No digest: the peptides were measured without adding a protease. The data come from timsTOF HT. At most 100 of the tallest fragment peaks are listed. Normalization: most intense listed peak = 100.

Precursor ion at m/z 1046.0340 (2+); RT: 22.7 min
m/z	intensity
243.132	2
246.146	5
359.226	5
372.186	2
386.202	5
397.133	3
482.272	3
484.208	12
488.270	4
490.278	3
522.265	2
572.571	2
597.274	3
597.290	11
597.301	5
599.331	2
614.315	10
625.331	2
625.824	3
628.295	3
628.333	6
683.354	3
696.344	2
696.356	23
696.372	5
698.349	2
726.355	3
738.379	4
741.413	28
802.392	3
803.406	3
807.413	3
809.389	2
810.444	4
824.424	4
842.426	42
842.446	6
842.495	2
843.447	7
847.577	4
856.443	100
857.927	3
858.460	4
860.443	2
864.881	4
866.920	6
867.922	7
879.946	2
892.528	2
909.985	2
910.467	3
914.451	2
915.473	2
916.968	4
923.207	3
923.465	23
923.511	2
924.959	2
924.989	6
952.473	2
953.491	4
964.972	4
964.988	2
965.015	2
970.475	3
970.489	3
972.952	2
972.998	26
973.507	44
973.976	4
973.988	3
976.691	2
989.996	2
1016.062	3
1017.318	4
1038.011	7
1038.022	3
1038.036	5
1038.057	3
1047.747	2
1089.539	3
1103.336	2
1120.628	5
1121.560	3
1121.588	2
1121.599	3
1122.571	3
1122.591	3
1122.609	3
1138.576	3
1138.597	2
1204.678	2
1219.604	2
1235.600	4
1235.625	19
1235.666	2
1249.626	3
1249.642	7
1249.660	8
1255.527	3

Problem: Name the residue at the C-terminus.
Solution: Glutamine, Q.

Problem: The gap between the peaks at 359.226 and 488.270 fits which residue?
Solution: The two peaks differ by 129.044; this matches glutamate (E), residue mass 129.043.

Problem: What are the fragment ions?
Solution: 246.146 = y2+ +VQ; 359.226 = y3+ +I; 488.270 = y4+ +E; 842.426 = y7+ +PQE; 970.489 = y8+ +Q; 1138.576 = y10+ +PA; 1235.625 = y11+ +P; 924.959 = y16++; 243.132 = b2+ +IE; 628.333 = b5+ +QKE; 741.413 = b6+ +I; 856.443 = b7+ +D; 953.491 = b8+ +P; 1121.588 = b10+ +PA; 1249.642 = b11+ +Q; 625.331 = b11++; 802.392 = b14++ +PQE; 866.920 = b15++ +E; 923.465 = b16++ +I; 972.998 = b17++ +V; 824.424 = y7-H2O+; 952.473 = y8-H2O+; 1121.560 = y10-NH3+; 857.927 = b15-H2O++; 914.451 = b16-H2O++; 386.202 = int(EQK); 522.265 = int(PAQPQ); 597.290 = int(PQEEI); 696.356 = int(PQEEIV); 973.507 = b17++ 13C; 1122.571 = y10-NH3+ 13C; 1122.591 = b10+ 13C

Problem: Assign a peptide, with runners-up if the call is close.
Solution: IEQKEIDPPAQPQEEIVQ, confident, 99%

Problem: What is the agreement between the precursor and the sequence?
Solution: A theoretical m/z of 1046.0339 puts the error at +0.1 ppm.

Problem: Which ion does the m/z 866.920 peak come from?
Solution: It is b15++ at m/z 866.920: the first 15 residues (IEQKEIDPPAQPQEE), charge 2+.